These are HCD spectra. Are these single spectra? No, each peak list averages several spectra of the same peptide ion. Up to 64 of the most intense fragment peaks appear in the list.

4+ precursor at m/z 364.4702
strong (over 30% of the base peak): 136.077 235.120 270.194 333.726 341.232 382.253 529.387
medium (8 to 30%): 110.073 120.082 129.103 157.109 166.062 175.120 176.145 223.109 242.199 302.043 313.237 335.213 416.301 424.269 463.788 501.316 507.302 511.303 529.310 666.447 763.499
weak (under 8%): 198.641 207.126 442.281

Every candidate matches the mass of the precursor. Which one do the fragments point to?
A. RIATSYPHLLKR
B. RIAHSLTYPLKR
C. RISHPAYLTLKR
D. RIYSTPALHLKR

A
Totals of matched b and y ions: 13 for A, 4 for B, 3 for C and 5 for D.

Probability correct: 0.99
Peak annotations: imm. H 110.073 | imm. Y 136.077 | y1-H2O 157.109 | y1 175.120 | PH-CO internal 207.126 | PH internal 235.120 | a2 242.199 | b2 270.194 | a3 313.237 | y5++ 333.726 | b3 341.232 | y6++ 382.253 | y3 416.301 | b4-H2O 424.269 | b4 442.281 | y7++ 463.788 | a5 501.316 | y8++ 507.302 | b5-H2O 511.303 | b5 529.310 | y4 529.387 | y5 666.447 | y6 763.499